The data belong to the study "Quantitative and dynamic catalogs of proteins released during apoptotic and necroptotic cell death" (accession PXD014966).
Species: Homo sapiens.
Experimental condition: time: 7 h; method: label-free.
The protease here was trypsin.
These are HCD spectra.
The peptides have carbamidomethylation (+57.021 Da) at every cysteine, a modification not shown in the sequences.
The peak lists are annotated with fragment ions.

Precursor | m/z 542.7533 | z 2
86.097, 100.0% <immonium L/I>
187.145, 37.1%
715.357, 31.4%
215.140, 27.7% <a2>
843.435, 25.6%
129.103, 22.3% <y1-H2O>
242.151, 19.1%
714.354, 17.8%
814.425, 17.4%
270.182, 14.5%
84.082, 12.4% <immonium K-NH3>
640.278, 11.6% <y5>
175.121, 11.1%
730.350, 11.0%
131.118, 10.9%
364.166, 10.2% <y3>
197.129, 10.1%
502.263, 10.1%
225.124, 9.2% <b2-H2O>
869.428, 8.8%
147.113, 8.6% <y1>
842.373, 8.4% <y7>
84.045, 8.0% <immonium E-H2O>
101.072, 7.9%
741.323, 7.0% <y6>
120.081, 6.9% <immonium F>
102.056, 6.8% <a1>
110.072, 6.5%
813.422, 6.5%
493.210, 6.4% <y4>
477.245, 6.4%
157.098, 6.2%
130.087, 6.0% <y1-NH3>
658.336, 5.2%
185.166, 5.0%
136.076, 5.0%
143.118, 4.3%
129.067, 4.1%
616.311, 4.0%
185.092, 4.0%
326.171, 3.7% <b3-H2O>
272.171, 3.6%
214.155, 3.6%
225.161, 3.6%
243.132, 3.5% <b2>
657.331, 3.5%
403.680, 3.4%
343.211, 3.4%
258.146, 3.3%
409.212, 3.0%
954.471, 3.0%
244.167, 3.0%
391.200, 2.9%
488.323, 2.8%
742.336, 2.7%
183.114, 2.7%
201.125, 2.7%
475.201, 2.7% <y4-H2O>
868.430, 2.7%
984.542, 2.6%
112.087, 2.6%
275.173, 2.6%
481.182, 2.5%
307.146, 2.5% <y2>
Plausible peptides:
* EITTFEGCK [firm]
Chemical formula: C46H73N11O17S
Calculated mass: 1083.4907 Da
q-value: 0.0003
Protein: RNA-binding protein 28 (RBM28, Q9NW13)
Protein positions: 64-72
Organism: Homo sapiens
Observed mass: 1083.492 Da
Order taken from the database: E1-I2
Likely co-fragmented peptide: IQLNNPTER, charge 2, m/z 542.79; its peaks: 175.121 [y1]; 242.151 [b2]; 502.263 [y4]; 616.311 [y5]; 730.350 [y6]; 843.435 [y7]